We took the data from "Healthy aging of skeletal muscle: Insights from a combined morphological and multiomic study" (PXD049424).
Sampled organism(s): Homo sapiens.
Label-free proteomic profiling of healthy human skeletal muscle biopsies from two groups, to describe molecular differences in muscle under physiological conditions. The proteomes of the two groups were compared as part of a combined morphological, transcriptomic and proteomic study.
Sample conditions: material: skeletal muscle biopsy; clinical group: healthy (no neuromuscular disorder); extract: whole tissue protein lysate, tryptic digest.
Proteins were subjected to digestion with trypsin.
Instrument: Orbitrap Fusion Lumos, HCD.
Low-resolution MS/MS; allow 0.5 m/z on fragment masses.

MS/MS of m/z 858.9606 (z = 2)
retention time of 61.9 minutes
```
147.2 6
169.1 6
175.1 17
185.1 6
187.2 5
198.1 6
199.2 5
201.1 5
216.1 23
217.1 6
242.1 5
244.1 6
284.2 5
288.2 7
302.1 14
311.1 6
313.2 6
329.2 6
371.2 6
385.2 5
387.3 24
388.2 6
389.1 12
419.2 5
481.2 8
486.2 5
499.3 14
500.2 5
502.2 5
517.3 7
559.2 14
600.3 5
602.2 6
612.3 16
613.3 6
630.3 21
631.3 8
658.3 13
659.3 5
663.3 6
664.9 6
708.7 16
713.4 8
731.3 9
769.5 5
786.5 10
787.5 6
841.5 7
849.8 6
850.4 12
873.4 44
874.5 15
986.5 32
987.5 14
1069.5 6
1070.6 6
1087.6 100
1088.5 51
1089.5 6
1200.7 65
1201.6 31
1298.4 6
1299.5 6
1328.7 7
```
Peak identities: 175.1 y1+; 288.2 y2+; 387.3 y3+; 502.2 y4+; 559.2 y5+; 658.3 y6+; 786.5 y7+; 873.4 y8+; 986.5 y9+; 1087.6 y10+; 1200.7 y11+; 1328.7 y12+; 664.9 y12++; 708.7 y13++; 187.2 b2+; 302.1 b3+; 389.1 b4+; 517.3 b5+; 630.3 b6+; 731.3 b7+; 1069.5 y10-H2O+; 1070.6 y10-NH3+; 169.1 b2-H2O+; 284.2 b3-H2O+; 371.2 b4-H2O+; 499.3 b5-H2O+; 612.3 b6-H2O+; 713.4 b7-H2O+; 602.2 a6+; 388.2 y3+ isotope; 631.3 b6+ isotope; 659.3 y6+ isotope; 787.5 y7+ isotope; 874.5 y8+ isotope; 987.5 y9+ isotope; 1088.5 y10+ isotope; 1201.6 y11+ isotope
Interpretation: [Formyl]-TGDSKITLSQVGDVLR - high
Molecular formula: C72H125N21O27; Matched intensity: 78%; Bond coverage: 14 of 15; Precursor neutral mass: 1715.907 Da